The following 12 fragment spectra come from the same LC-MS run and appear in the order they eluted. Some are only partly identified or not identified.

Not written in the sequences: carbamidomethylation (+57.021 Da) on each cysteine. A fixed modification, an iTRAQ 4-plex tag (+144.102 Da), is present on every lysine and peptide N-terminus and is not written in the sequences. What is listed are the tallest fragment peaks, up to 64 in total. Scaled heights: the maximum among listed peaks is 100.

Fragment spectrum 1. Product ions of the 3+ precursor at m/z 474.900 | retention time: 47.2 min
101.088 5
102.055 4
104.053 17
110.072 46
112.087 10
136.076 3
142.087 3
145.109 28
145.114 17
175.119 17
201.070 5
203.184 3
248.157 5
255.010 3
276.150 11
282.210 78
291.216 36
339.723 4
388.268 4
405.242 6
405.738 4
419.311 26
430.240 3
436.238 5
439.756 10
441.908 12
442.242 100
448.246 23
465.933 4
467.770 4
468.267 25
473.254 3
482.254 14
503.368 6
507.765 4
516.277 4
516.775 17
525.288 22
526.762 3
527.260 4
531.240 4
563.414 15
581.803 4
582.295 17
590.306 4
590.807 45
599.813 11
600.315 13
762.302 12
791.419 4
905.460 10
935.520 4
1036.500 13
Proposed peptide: MNGS[+79.9663]MDKK - almost certain, 99%
PTMs: phosphorylation on S4; Protein match: Volume-regulated anion channel subunit LRRC8A (Lrrc8a, Q80WG5); Order not fixed by the main ion series: N2-S4
Peaks accounted for:
101.088 5 none
102.055 4 none
104.053 17 M immonium
110.072 46 none
112.087 10 none
136.076 3 none
142.087 3 none
145.109 28 cleaved tag
145.114 17 none
175.119 17 none
201.070 5 none
203.184 3 none
248.157 5 a1
255.010 3 none
276.150 11 b1
282.210 78 y2^2
291.216 36 y1
339.723 4 y3^2
388.268 4 none
405.242 6 y4^2
405.738 4 none
419.311 26 none
430.240 3 none
436.238 5 none
439.756 10 y5-H3PO4^2
441.908 12 none
442.242 100 prec-H3PO4^3
448.246 23 none
465.933 4 none
467.770 4 none
468.267 25 y6-H3PO4^2
473.254 3 none
482.254 14 none
503.368 6 none
507.765 4 none
516.277 4 none
516.775 17 none
525.288 22 y7-H3PO4^2
526.762 3 none
527.260 4 none
531.240 4 none
563.414 15 y2
581.803 4 none
582.295 17 none
590.306 4 none
590.807 45 none
599.813 11 none
600.315 13 none
762.302 12 b6-H3PO4
791.419 4 none
905.460 10 none
935.520 4 y6-H3PO4
1036.500 13 none

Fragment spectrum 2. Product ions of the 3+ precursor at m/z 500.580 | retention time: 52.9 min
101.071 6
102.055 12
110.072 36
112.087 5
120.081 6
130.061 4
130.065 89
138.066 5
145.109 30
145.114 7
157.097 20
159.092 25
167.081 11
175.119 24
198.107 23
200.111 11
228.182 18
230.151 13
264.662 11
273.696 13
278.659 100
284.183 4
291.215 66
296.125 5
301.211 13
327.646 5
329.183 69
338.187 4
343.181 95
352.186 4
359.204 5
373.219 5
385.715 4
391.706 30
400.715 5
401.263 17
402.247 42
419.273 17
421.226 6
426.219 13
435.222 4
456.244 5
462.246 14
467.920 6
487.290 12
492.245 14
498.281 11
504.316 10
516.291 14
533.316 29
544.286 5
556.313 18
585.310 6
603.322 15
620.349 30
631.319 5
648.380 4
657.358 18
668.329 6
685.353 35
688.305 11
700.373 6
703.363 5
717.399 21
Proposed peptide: RWS[+79.9663]EPSNQK - almost certain, 99%
PTMs: phosphorylation on S3; Protein match: Phosphatidate phosphatase LPIN3 (Lpin3, Q99PI4); Order not fixed by the main ion series: none
Peaks accounted for:
101.071 6 Q immonium
102.055 12 E immonium
110.072 36 none
112.087 5 R-NH3 immonium
120.081 6 none
130.061 4 none
130.065 89 none
138.066 5 none
145.109 30 cleaved tag
145.114 7 none
157.097 20 none
159.092 25 W immonium
167.081 11 none
175.119 24 none
198.107 23 none
200.111 11 none
228.182 18 none
230.151 13 none
264.662 11 none
273.696 13 none
278.659 100 b3-H3PO4^2
284.183 4 none
291.215 66 y1
296.125 5 none
301.211 13 b1
327.646 5 b3^2
329.183 69 none
338.187 4 none
343.181 95 b4-H3PO4^2
352.186 4 none
359.204 5 y5^2
373.219 5 none
385.715 4 none
391.706 30 b5-H3PO4^2
400.715 5 none
401.263 17 y2-H2O
402.247 42 y2-NH3
419.273 17 y2
421.226 6 none
426.219 13 none
435.222 4 b6-H3PO4^2
456.244 5 none
462.246 14 none
467.920 6 prec-H3PO4^3
487.290 12 b2
492.245 14 b7-H3PO4^2
498.281 11 none
504.316 10 none
516.291 14 y3-NH3
533.316 29 y3
544.286 5 none
556.313 18 b3-H3PO4
585.310 6 none
603.322 15 y4-NH3
620.349 30 y4
631.319 5 none
648.380 4 none
657.358 18 none
668.329 6 none
685.353 35 b4-H3PO4
688.305 11 none
700.373 6 y5-NH3
703.363 5 none
717.399 21 y5

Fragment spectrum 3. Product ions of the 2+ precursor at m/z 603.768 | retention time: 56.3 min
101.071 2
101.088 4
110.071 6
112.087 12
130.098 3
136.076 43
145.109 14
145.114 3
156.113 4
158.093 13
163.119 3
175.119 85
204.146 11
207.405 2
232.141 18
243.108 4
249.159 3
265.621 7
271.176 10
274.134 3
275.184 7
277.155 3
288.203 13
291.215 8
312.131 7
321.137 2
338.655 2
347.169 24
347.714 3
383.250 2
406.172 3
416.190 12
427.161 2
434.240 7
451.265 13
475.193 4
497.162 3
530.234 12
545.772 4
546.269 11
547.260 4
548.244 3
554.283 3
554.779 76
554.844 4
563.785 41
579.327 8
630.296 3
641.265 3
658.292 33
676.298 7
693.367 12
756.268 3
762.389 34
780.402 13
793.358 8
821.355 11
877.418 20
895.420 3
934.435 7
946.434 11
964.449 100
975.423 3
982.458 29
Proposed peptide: SDS[+79.9663]NQYIR - almost certain, 99%
PTMs: phosphorylation on S3; Protein match: Ecotropic viral integration site 5 protein (Evi5, P97366); Order not fixed by the main ion series: none
Peaks accounted for:
101.071 2 Q immonium
101.088 4 none
110.071 6 none
112.087 12 R-NH3 immonium
130.098 3 none
136.076 43 Y immonium
145.109 14 cleaved tag
145.114 3 none
156.113 4 none
158.093 13 y1-NH3
163.119 3 none
175.119 85 y1
204.146 11 a1
207.405 2 none
232.141 18 b1
243.108 4 int. NQ
249.159 3 int. YI-CO
265.621 7 none
271.176 10 y2-NH3
274.134 3 none
275.184 7 none
277.155 3 int. YI
288.203 13 y2
291.215 8 none
312.131 7 none
321.137 2 none
338.655 2 none
347.169 24 b2
347.714 3 none
383.250 2 none
406.172 3 int. NQY
416.190 12 b3-H3PO4
427.161 2 none
434.240 7 y3-NH3
451.265 13 y3
475.193 4 none
497.162 3 none
530.234 12 b4-H3PO4
545.772 4 none
546.269 11 none
547.260 4 none
548.244 3 none
554.283 3 none
554.779 76 prec-H3PO4^2
554.844 4 none
563.785 41 none
579.327 8 y4
630.296 3 none
641.265 3 none
658.292 33 b5-H3PO4
676.298 7 none
693.367 12 y5
756.268 3 b5
762.389 34 y6-H3PO4
780.402 13 none
793.358 8 none
821.355 11 b6-H3PO4
877.418 20 y7-H3PO4
895.420 3 none
934.435 7 b7-H3PO4
946.434 11 none
964.449 100 none
975.423 3 none
982.458 29 none

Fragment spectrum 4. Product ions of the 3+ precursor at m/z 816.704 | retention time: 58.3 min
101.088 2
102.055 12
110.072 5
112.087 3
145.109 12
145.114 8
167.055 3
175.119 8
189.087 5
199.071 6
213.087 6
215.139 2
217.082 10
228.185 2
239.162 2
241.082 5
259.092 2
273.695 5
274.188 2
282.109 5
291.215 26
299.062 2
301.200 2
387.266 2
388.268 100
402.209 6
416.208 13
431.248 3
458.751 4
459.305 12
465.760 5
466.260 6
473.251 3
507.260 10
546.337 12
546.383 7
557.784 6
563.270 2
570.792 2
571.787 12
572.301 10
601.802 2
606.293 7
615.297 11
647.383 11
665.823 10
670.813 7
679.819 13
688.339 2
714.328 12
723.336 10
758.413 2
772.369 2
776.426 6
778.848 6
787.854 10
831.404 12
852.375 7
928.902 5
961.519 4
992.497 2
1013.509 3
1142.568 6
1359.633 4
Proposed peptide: QGRSEEIS[+79.9663]ESESEETSAPK - almost certain, 98%
PTMs: phosphorylation on S8; Protein match: Atrophin-1 (Atn1, O35126); Order not fixed by the main ion series: Q1-E6, I7-E11, S12-E13
Peaks accounted for:
101.088 2 none
102.055 12 E immonium
110.072 5 none
112.087 3 R-NH3 immonium
145.109 12 cleaved tag
145.114 8 none
167.055 3 none
175.119 8 none
189.087 5 int. TS
199.071 6 int. SE-H2O
213.087 6 none
215.139 2 none
217.082 10 int. SE
228.185 2 none
239.162 2 none
241.082 5 int. EE-H2O
259.092 2 int. EE
273.695 5 none
274.188 2 y1-NH3
282.109 5 none
291.215 26 y1
299.062 2 none
301.200 2 none
387.266 2 none
388.268 100 y2
402.209 6 none
416.208 13 b6^2
431.248 3 none
458.751 4 none
459.305 12 y3
465.760 5 none
466.260 6 none
473.251 3 none
507.260 10 b8-H3PO4^2
546.337 12 y4
546.383 7 none
557.784 6 none
563.270 2 none
570.792 2 none
571.787 12 b9-H3PO4^2
572.301 10 none
601.802 2 none
606.293 7 none
615.297 11 b10-H3PO4^2
647.383 11 y5
665.823 10 none
670.813 7 none
679.819 13 b11-H3PO4^2
688.339 2 none
714.328 12 none
723.336 10 b12-H3PO4^2
758.413 2 y6-H2O
772.369 2 none
776.426 6 y6
778.848 6 none
787.854 10 b13-H3PO4^2
831.404 12 b6
852.375 7 b14-H3PO4^2
928.902 5 none
961.519 4 none
992.497 2 y8
1013.509 3 b8-H3PO4
1142.568 6 none
1359.633 4 none

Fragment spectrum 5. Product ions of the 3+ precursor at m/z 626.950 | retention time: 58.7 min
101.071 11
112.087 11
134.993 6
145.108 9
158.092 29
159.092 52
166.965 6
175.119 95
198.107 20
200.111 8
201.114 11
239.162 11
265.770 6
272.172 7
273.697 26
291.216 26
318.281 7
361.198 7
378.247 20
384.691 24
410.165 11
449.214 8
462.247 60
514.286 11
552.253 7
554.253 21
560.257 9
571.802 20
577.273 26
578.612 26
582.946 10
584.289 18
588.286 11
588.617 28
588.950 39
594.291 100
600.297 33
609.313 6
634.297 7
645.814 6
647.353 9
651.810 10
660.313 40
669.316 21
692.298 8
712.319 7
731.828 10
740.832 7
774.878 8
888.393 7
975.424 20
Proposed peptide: RGSS[+79.9663]FQSGRDDTWR - more likely than not, 75%; RGS[+79.9663]SFQSGRDDTWR - less likely, 25%
Localization is not certain.
Protein match: Exocyst complex component 2 (Exoc2, Q9D4H1)
Peaks accounted for for the leading candidate:
101.071 11 Q immonium
112.087 11 R-NH3 immonium
134.993 6 none
145.108 9 cleaved tag
158.092 29 y1-NH3
159.092 52 W immonium
166.965 6 none
175.119 95 y1
198.107 20 none
200.111 8 none
201.114 11 none
239.162 11 none
265.770 6 none
272.172 7 none
273.697 26 none
291.216 26 none
318.281 7 none
361.198 7 y2
378.247 20 none
384.691 24 none
410.165 11 none
449.214 8 none
462.247 60 y3
514.286 11 b4-H3PO4
552.253 7 y9-NH3^2
554.253 21 none
560.257 9 none
571.802 20 none
577.273 26 y4
578.612 26 none
582.946 10 none
584.289 18 none
588.286 11 none
588.617 28 none
588.950 39 none
594.291 100 prec-H3PO4^3
600.297 33 none
609.313 6 none
634.297 7 y10^2
645.814 6 none
647.353 9 none
651.810 10 none
660.313 40 b11-H3PO4^2
669.316 21 none
692.298 8 y5
712.319 7 y12-H3PO4^2
731.828 10 none
740.832 7 y13-H3PO4^2
774.878 8 none
888.393 7 y7-NH3
975.424 20 y8-NH3

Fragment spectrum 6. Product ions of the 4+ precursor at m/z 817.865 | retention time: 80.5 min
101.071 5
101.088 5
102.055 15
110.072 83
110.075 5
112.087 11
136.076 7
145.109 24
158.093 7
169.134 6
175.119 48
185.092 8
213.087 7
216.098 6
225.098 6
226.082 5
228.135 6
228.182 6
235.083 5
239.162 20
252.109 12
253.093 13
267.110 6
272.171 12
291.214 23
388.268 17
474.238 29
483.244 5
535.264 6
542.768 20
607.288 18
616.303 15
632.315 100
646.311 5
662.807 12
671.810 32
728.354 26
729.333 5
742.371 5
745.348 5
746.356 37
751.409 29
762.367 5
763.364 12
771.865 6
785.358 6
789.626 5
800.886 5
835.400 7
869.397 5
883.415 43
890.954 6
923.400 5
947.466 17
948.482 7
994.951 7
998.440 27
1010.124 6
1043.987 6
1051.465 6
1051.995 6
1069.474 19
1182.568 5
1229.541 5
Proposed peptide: DGS[+79.9663]SKSDHEELSGSSTNLADHNPSSWR - about even, 40%; DGSS[+79.9663]KSDHEELSGSSTNLADHNPSSWR - less likely, 30%; DGSSKS[+79.9663]DHEELSGSSTNLADHNPSSWR - less likely, 30%
Localization is not certain.
Protein match: Homeobox protein Meis2 (Meis2, P97367)
Peaks accounted for for the leading candidate:
101.071 5 none
101.088 5 none
102.055 15 E immonium
110.072 83 H immonium
110.075 5 none
112.087 11 R-NH3 immonium
136.076 7 none
145.109 24 cleaved tag
158.093 7 y1-NH3
169.134 6 none
175.119 48 y1
185.092 8 int. PS
213.087 7 none
216.098 6 int. TN
225.098 6 int. DH-CO
226.082 5 none
228.135 6 int. NL
228.182 6 none
235.083 5 none
239.162 20 none
252.109 12 int. HN
253.093 13 int. DH
267.110 6 int. HE
272.171 12 none
291.214 23 none
388.268 17 none
474.238 29 b7-H3PO4^2
483.244 5 none
535.264 6 y4
542.768 20 b8-H3PO4^2
607.288 18 b9-H3PO4^2
616.303 15 none
632.315 100 y5
646.311 5 none
662.807 12 none
671.810 32 b10-H3PO4^2
728.354 26 y6-H2O
729.333 5 y6-NH3
742.371 5 none
745.348 5 none
746.356 37 y6
751.409 29 none
762.367 5 none
763.364 12 none
771.865 6 b12-H3PO4^2
785.358 6 none
789.626 5 none
800.886 5 none
835.400 7 none
869.397 5 none
883.415 43 y7
890.954 6 none
923.400 5 none
947.466 17 b7-H3PO4
948.482 7 none
994.951 7 b17-H3PO4^2
998.440 27 y8
1010.124 6 none
1043.987 6 y19^2
1051.465 6 y9-H2O
1051.995 6 none
1069.474 19 y9
1182.568 5 y10
1229.541 5 none

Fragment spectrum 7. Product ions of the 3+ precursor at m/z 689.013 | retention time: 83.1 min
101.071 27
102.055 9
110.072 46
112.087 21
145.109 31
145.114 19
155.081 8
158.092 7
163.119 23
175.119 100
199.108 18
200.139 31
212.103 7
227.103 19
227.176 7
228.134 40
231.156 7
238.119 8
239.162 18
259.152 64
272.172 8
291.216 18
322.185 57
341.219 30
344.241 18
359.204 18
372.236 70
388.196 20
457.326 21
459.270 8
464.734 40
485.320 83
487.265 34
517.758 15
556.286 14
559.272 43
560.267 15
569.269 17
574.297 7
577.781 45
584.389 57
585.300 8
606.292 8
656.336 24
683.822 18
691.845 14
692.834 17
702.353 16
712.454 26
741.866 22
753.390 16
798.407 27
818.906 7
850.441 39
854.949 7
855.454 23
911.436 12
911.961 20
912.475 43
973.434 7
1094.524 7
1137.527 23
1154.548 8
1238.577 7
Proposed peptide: NILVQTPESES[+79.9663]PQSRR - more likely than not, 75%; NILVQTPES[+79.9663]ESPQSRR - less likely, 20%
Localization is not certain.
Protein match: E3 ubiquitin-protein ligase TRIM9 (Trim9, Q8C7M3)
Peaks accounted for for the leading candidate:
101.071 27 Q immonium
102.055 9 E immonium
110.072 46 none
112.087 21 R-NH3 immonium
145.109 31 cleaved tag
145.114 19 none
155.081 8 none
158.092 7 y1-NH3
163.119 23 none
175.119 100 y1
199.108 18 int. TP
200.139 31 int. VQ-CO
212.103 7 none
227.103 19 int. PE
227.176 7 int. IL
228.134 40 int. VQ
231.156 7 a1
238.119 8 none
239.162 18 none
259.152 64 b1
272.172 8 none
291.216 18 none
322.185 57 y5^2
341.219 30 int. LVQ
344.241 18 a2
359.204 18 none
372.236 70 b2
388.196 20 none
457.326 21 a3
459.270 8 none
464.734 40 y8-H3PO4^2
485.320 83 b3
487.265 34 none
517.758 15 none
556.286 14 none
559.272 43 none
560.267 15 none
569.269 17 none
574.297 7 none
577.781 45 y10-H3PO4^2
584.389 57 b4
585.300 8 none
606.292 8 none
656.336 24 none
683.822 18 none
691.845 14 none
692.834 17 none
702.353 16 none
712.454 26 b5
741.866 22 y13-H3PO4^2
753.390 16 none
798.407 27 y14-H3PO4^2
818.906 7 none
850.441 39 none
854.949 7 y15-H3PO4^2
855.454 23 none
911.436 12 none
911.961 20 none
912.475 43 none
973.434 7 none
1094.524 7 none
1137.527 23 none
1154.548 8 y10-H3PO4
1238.577 7 none

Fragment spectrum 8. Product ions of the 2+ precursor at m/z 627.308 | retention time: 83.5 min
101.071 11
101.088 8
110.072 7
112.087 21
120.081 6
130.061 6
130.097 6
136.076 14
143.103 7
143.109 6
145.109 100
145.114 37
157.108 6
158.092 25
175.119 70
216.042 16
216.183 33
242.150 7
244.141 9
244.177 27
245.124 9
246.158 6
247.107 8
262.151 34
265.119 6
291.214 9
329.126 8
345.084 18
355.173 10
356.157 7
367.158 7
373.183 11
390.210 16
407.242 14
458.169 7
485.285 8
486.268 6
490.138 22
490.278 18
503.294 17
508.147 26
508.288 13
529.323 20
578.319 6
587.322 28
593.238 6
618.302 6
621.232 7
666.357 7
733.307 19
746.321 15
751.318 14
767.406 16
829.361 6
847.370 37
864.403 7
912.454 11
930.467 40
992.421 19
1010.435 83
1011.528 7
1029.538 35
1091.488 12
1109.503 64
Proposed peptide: VYTY[+79.9663]IQSR - almost certain, 99%
PTMs: phosphorylation on Y4; Order not fixed by the main ion series: none
Peaks accounted for:
101.071 11 Q immonium
101.088 8 none
110.072 7 none
112.087 21 R-NH3 immonium
120.081 6 none
130.061 6 none
130.097 6 none
136.076 14 Y immonium
143.103 7 none
143.109 6 none
145.109 100 cleaved tag
145.114 37 none
157.108 6 y1-H2O
158.092 25 y1-NH3
175.119 70 y1
216.042 16 Y(ph) immonium
216.183 33 a1
242.150 7 int. IQ
244.141 9 y2-H2O
244.177 27 b1
245.124 9 y2-NH3
246.158 6 none
247.107 8 int. YT-H2O
262.151 34 y2
265.119 6 int. YT
291.214 9 none
329.126 8 none
345.084 18 int. TY[+79.9663]
355.173 10 none
356.157 7 none
367.158 7 none
373.183 11 y3-NH3
390.210 16 y3
407.242 14 b2
458.169 7 int. TY[+79.9663]I
485.285 8 y4-H2O
486.268 6 y4-NH3
490.138 22 int. YTY[+79.9663]-H2O
490.278 18 b3-H2O
503.294 17 y4
508.147 26 int. YTY[+79.9663]
508.288 13 b3
529.323 20 none
578.319 6 prec-H3PO4^2
587.322 28 none
593.238 6 none
618.302 6 prec-H2O^2
621.232 7 int. YTY[+79.9663]I
666.357 7 none
733.307 19 b4-H2O
746.321 15 y5
751.318 14 b4
767.406 16 none
829.361 6 y6-H2O
847.370 37 y6
864.403 7 b5
912.454 11 none
930.467 40 none
992.421 19 y7-H2O
1010.435 83 y7
1011.528 7 none
1029.538 35 none
1091.488 12 none
1109.503 64 none

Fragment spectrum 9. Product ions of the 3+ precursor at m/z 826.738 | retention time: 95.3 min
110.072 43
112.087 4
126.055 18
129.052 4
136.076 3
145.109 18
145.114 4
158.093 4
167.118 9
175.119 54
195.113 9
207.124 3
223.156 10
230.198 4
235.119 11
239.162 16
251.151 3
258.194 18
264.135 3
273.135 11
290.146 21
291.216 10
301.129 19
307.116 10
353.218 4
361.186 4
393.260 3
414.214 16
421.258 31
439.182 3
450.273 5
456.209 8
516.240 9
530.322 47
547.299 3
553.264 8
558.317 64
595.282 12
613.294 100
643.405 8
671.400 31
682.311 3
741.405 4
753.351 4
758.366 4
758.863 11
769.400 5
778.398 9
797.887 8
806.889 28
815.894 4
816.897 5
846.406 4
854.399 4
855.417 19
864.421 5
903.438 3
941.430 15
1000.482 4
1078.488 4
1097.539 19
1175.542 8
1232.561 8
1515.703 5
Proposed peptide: LYHLPPPSVGPHSTAS[+79.9663]PPEDR - almost certain, 99%
PTMs: phosphorylation on S16; Protein match: Neuron navigator 1 (Nav1, Q8CH77); Order not fixed by the main ion series: P5-S16, P18-E19
Peaks accounted for:
110.072 43 H immonium
112.087 4 R-NH3 immonium
126.055 18 none
129.052 4 none
136.076 3 Y immonium
145.109 18 cleaved tag
145.114 4 none
158.093 4 y1-NH3
167.118 9 int. PP-CO
175.119 54 y1
195.113 9 int. PP
207.124 3 int. PH-CO
223.156 10 int. HL-CO
230.198 4 a1
235.119 11 int. PH
239.162 16 none
251.151 3 int. HL
258.194 18 b1
264.135 3 none
273.135 11 int. YH-CO
290.146 21 y2
291.216 10 none
301.129 19 int. YH
307.116 10 none
353.218 4 none
361.186 4 none
393.260 3 a2
414.214 16 int. YHL
421.258 31 b2
439.182 3 int. PPED
450.273 5 none
456.209 8 none
516.240 9 y4
530.322 47 a3
547.299 3 none
553.264 8 none
558.317 64 b3
595.282 12 y5-H2O
613.294 100 y5
643.405 8 a4
671.400 31 b4
682.311 3 y6-H3PO4
741.405 4 none
753.351 4 y7-H3PO4
758.366 4 y15-H3PO4^2
758.863 11 none
769.400 5 none
778.398 9 none
797.887 8 none
806.889 28 y16-H3PO4^2
815.894 4 none
816.897 5 none
846.406 4 none
854.399 4 y8-H3PO4
855.417 19 y17-H3PO4^2
864.421 5 none
903.438 3 none
941.430 15 y9-H3PO4
1000.482 4 none
1078.488 4 y10-H3PO4
1097.539 19 none
1175.542 8 y11-H3PO4
1232.561 8 y12-H3PO4
1515.703 5 none

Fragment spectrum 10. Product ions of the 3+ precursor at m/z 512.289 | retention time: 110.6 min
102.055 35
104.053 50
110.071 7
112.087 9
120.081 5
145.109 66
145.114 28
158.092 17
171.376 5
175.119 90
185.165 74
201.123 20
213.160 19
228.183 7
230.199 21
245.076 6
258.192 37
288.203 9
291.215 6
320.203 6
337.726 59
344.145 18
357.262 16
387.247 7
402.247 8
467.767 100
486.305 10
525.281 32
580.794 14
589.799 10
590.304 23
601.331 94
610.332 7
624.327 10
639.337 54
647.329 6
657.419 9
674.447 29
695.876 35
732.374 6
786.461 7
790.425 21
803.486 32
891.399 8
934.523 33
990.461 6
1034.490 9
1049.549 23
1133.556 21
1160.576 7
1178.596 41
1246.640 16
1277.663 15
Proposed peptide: LVEDMENKIR - almost certain, 99%
PTMs: only the fixed ones; Protein match: F-actin-capping protein subunit beta (Capzb, P47757); Order not fixed by the main ion series: N7-K8
Peaks accounted for:
102.055 35 E immonium
104.053 50 M immonium
110.071 7 none
112.087 9 R-NH3 immonium
120.081 5 none
145.109 66 cleaved tag
145.114 28 none
158.092 17 y1-NH3
171.376 5 none
175.119 90 y1
185.165 74 none
201.123 20 none
213.160 19 none
228.183 7 none
230.199 21 a1
245.076 6 int. ED
258.192 37 b1
288.203 9 y2
291.215 6 none
320.203 6 none
337.726 59 y4^2
344.145 18 int. VED
357.262 16 b2
387.247 7 int. NK
402.247 8 y5^2
467.767 100 y6^2
486.305 10 b3
525.281 32 y7^2
580.794 14 y8-H2O^2
589.799 10 y8^2
590.304 23 none
601.331 94 b4
610.332 7 none
624.327 10 b8^2
639.337 54 y9^2
647.329 6 int. MENK
657.419 9 y4-NH3
674.447 29 y4
695.876 35 none
732.374 6 b5
786.461 7 y5-NH3
790.425 21 none
803.486 32 y5
891.399 8 none
934.523 33 y6
990.461 6 none
1034.490 9 none
1049.549 23 y7
1133.556 21 none
1160.576 7 y8-H2O
1178.596 41 y8
1246.640 16 none
1277.663 15 y9

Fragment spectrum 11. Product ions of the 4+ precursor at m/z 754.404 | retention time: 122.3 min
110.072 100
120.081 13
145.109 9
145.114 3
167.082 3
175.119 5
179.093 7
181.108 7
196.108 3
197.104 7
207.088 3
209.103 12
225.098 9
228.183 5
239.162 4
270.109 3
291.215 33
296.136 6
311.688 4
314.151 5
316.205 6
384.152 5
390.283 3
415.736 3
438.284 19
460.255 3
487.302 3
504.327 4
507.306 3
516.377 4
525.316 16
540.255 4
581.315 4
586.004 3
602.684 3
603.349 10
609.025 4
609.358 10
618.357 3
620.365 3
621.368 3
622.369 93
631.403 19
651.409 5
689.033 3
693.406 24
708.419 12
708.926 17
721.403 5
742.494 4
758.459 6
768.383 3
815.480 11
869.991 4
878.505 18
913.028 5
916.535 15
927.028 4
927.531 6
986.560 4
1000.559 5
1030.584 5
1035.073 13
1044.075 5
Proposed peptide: KVDLGDLKDVNGS[+79.9663]PFSHAPSFK - almost certain, 99%
PTMs: phosphorylation on S13; Protein match: F-box only protein 30 (Fbxo30, Q8BJL1); Order not fixed by the main ion series: K1-V2, L4-D6, L7-K8, G12-S13, P14-S16
Peaks accounted for:
110.072 100 H immonium
120.081 13 F immonium
145.109 9 cleaved tag
145.114 3 none
167.082 3 none
175.119 5 none
179.093 7 none
181.108 7 int. HA-CO
196.108 3 none
197.104 7 int. SH-CO
207.088 3 int. SH-H2O
209.103 12 int. HA
225.098 9 int. SH
228.183 5 none
239.162 4 none
270.109 3 none
291.215 33 y1
296.136 6 int. SHA
311.688 4 y4^2
314.151 5 none
316.205 6 b3^2
384.152 5 none
390.283 3 none
415.736 3 y6^2
438.284 19 y2
460.255 3 none
487.302 3 int. KDV
504.327 4 none
507.306 3 y3-H2O
516.377 4 b2
525.316 16 y3
540.255 4 int. PFSHA
581.315 4 y9^2
586.004 3 none
602.684 3 none
603.349 10 none
609.025 4 none
609.358 10 none
618.357 3 none
620.365 3 none
621.368 3 none
622.369 93 y4
631.403 19 b3
651.409 5 b8^2
689.033 3 none
693.406 24 y5
708.419 12 none
708.926 17 b9^2
721.403 5 none
742.494 4 none
758.459 6 b10^2
768.383 3 none
815.480 11 b11^2
869.991 4 none
878.505 18 b13-H3PO4^2
913.028 5 none
916.535 15 b6
927.028 4 b14-H3PO4^2
927.531 6 b14-H3PO4^2 M+1
986.560 4 none
1000.559 5 b15-H3PO4^2
1030.584 5 none
1035.073 13 none
1044.075 5 b16-H3PO4^2

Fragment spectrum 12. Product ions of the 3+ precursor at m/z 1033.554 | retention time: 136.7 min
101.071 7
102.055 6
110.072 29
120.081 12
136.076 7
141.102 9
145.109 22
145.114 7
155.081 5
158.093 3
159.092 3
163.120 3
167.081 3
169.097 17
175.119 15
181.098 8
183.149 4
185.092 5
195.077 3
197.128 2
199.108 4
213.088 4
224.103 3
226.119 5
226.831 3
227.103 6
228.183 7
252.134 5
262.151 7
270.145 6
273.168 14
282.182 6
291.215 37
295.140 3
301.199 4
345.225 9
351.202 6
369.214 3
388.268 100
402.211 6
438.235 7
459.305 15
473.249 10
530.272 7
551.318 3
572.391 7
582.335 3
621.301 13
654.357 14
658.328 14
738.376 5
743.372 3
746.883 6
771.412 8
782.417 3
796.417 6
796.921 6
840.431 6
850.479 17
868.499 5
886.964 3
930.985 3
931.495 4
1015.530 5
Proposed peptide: QEAGQIS[+79.9663]PNRPTSVPTAPALSSIIAPK - highly likely, 85%; QEAGQISPNRPTS[+79.9663]VPTAPALSSIIAPK - less likely, 10%
Localization is not certain.
PTMs: phosphorylation on S7; Protein match: TOM1-like protein 1 (Tom1l1, Q923U0); Order not fixed by the main ion series: S7-I23
Peaks accounted for for the leading candidate:
101.071 7 Q immonium
102.055 6 E immonium
110.072 29 none
120.081 12 none
136.076 7 none
141.102 9 int. AP-CO
145.109 22 cleaved tag
145.114 7 none
155.081 5 none
158.093 3 none
159.092 3 none
163.120 3 none
167.081 3 none
169.097 17 int. AP
175.119 15 none
181.098 8 int. PT-H2O
183.149 4 none
185.092 5 none
195.077 3 none
197.128 2 int. VP
199.108 4 int. PT
213.088 4 none
224.103 3 none
226.119 5 none
226.831 3 none
227.103 6 none
228.183 7 none
252.134 5 int. PTA-H2O
262.151 7 none
270.145 6 int. PTA
273.168 14 b1
282.182 6 int. PAL
291.215 37 y1
295.140 3 none
301.199 4 none
345.225 9 none
351.202 6 none
369.214 3 int. VPTA
388.268 100 y2
402.211 6 b2
438.235 7 int. PTAPA
459.305 15 y3
473.249 10 b3
530.272 7 b4
551.318 3 int. PTAPAL
572.391 7 y4
582.335 3 none
621.301 13 none
654.357 14 none
658.328 14 b5
738.376 5 none
743.372 3 none
746.883 6 b13-H3PO4^2
771.412 8 b6
782.417 3 none
796.417 6 b14-H3PO4^2
796.921 6 b14-H3PO4^2 M+1
840.431 6 b7-H3PO4
850.479 17 none
868.499 5 none
886.964 3 none
930.985 3 b17-H3PO4^2
931.495 4 b17-H3PO4^2 M+1
1015.530 5 none

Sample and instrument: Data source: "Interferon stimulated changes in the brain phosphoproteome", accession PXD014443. This sample is of Mus musculus origin. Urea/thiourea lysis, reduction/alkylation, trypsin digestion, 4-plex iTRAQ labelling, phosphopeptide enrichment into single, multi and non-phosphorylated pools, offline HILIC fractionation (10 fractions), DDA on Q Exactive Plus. Recorded for this sample: material: primary astrocytes; extract: singly phosphorylated peptides; fraction: 2. Peptides were generated by digestion with trypsin.